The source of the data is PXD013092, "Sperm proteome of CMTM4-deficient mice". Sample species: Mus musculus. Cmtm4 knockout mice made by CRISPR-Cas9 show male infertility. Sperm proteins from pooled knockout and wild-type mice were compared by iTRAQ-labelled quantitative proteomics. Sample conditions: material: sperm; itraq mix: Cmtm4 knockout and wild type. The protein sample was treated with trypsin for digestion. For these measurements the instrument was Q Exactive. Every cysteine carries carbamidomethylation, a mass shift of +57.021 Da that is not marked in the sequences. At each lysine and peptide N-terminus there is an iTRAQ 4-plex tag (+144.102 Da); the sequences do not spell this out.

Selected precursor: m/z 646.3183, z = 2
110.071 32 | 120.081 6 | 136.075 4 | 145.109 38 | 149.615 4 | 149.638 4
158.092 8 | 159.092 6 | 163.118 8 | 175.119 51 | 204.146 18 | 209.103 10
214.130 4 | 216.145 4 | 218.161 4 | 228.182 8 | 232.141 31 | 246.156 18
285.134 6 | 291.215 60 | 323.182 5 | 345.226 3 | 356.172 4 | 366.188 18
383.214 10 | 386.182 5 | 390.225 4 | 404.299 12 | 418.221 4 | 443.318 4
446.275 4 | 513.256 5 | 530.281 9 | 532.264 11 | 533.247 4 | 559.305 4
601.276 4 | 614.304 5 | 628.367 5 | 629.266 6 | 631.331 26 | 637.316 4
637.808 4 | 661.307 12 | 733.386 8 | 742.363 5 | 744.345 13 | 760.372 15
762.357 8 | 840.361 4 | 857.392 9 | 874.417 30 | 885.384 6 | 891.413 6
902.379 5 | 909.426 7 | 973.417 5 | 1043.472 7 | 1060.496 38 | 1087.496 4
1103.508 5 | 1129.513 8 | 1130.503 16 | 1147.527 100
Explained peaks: 175.119: y1 +R, 246.156: y2 +A, 383.214: y3 +H, 530.281: y4 +F, 631.331: y5 +T, 760.372: y6 +E, 874.417: y7 +N, 1060.496: y8 +W, 232.141: b1 +S, 418.221: b2 +W, 532.264: b3 +N, 661.307: b4 +E, 762.357: b5 +T, 909.426: b6 +F, 158.092: y1-NH3, 366.188: y3-NH3, 513.256: y4-NH3, 614.304: y5-NH3, 742.363: y6-H2O, 857.392: y7-NH3, 1043.472: y8-NH3, 744.345: b5-H2O, 891.413: b6-H2O, 204.146: a1, 390.225: a2, 637.316: precursor-H2O^2, 637.808: precursor-NH3^2, 209.103: internal HA, 285.134: internal FH, 356.172: internal FHA, 386.182: internal TFH, 110.071: imm. H, 120.081: imm. F, 159.092: imm. W, 145.109: intact tag
Proposed sequence: SWNETFHAR - 0.99
Molecular formula: C55[13C]3H82N17[15N]O16
Bond coverage: 8 of 8
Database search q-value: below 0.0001
Protein: ATP synthase peripheral stalk subunit d, mitochondrial (Atp5pd, Q9DCX2)
Organism: Mus musculus
Observed mass: 1290.622 Da